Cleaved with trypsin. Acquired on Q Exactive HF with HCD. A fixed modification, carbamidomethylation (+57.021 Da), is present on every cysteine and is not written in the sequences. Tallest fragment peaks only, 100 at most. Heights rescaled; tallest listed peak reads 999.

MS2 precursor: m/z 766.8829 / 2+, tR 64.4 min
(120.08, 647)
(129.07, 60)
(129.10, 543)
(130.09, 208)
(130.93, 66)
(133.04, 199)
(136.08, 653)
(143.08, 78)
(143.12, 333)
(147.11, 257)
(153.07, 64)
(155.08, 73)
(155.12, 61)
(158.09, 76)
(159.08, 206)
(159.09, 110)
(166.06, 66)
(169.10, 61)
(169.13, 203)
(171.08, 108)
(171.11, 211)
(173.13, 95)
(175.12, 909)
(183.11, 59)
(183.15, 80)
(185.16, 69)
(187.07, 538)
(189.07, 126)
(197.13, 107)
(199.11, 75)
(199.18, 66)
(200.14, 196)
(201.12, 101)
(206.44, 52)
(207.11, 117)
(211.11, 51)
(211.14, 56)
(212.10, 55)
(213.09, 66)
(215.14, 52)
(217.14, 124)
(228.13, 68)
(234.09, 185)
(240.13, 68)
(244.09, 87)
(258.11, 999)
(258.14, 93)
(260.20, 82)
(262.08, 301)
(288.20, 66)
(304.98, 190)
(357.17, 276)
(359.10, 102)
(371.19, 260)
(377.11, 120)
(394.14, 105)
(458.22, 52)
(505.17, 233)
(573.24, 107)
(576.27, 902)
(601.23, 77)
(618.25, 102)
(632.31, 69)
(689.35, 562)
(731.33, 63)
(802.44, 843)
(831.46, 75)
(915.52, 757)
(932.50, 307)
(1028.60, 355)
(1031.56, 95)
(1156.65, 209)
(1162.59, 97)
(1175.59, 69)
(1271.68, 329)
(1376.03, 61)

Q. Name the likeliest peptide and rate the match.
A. CTDQLLLLGQTDR
Confidence in the match: 0.99

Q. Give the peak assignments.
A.
a1: 133.04
int(LG-CO): 143.12
y1-NH3: 158.09
int(LG): 171.11
y1: 175.12
a2: 234.09
int(DQ): 244.09
b2: 262.08
int(DQL): 357.17
b3-H2O: 359.10
b3: 377.11
int(TDQL): 458.22
b4: 505.17
y5: 576.27
b5-NH3: 601.23
b5: 618.25
y6: 689.35
b6: 731.33
y7: 802.44
y8: 915.52
y9: 1028.60
y10: 1156.65
y11: 1271.68
Likely interfering peptide: DAALMVTNDGATILK/2 at m/z 766.90, with y1 147.11, b2 187.07, b3 258.11, y2 260.20, b4 371.19, y8 831.46, y9 932.50